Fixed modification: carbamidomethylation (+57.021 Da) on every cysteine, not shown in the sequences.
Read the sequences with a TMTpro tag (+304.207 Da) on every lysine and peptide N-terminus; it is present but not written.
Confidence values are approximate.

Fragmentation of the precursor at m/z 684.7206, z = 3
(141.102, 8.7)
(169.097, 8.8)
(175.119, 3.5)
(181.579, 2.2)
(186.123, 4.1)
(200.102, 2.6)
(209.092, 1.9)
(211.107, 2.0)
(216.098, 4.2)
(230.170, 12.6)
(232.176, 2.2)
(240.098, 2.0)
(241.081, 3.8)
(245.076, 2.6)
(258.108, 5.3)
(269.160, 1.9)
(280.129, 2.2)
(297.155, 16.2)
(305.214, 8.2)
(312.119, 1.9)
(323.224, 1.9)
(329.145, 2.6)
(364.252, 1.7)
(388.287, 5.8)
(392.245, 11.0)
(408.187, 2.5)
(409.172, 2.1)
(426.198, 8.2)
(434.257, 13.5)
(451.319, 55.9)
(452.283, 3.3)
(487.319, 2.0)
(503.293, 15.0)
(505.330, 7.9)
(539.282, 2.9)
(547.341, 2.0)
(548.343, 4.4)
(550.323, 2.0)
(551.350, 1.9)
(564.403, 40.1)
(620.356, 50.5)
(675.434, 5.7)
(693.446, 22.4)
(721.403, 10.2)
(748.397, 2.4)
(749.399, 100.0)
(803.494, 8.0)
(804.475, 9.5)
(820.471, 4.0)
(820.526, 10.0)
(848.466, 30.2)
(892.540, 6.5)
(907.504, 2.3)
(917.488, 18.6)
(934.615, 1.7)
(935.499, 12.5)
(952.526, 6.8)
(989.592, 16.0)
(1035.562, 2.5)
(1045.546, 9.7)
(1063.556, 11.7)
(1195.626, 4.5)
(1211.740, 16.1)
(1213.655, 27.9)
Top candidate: SLDEVSQPAQELK
Conf.: 0.99
Intensity explained: 76%
Bonds covered: 11 of 12
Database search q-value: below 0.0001
Protein match: Collagen alpha-3(VI) chain (Col6a3, E9PWQ3)
Location: 560-572
Neutral mass: 2051.140 Da
Fragment ions:
m/z 141.10: internal PA-CO
m/z 169.10: internal PA
m/z 200.10: internal AQ
m/z 216.10: internal SQ
m/z 240.10: internal QE-H2O
m/z 245.08: internal DE
m/z 258.11: internal QE
m/z 297.16: internal QPA
m/z 305.21: intact tag
m/z 329.15: internal AQE
m/z 364.25: a1
m/z 392.25: b1
m/z 426.20: internal PAQE
m/z 451.32: y1
m/z 487.32: b2-H2O
m/z 505.33: b2
m/z 539.28: internal PAQEL
m/z 550.32: y7-H2O++
m/z 564.40: y2
m/z 620.36: b3
m/z 675.43: y3-H2O
m/z 693.45: y3
m/z 721.40: a4
m/z 749.40: b4
m/z 803.49: y4-H2O
m/z 804.48: y4-NH3
m/z 820.47: a5
m/z 848.47: b5
m/z 892.54: y5
m/z 907.50: a6
m/z 917.49: b6-H2O
m/z 935.50: b6
m/z 989.59: y6
m/z 1035.56: a7
m/z 1045.55: b7-H2O
m/z 1063.56: b7

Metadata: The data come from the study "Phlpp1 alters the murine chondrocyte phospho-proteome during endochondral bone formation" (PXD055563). This one is from Mus musculus. The sample: material: chondrocytes; extract: total protein (unenriched); fraction: 09. Proteolysis was carried out with trypsin. Instrument of acquisition: Orbitrap Fusion Lumos.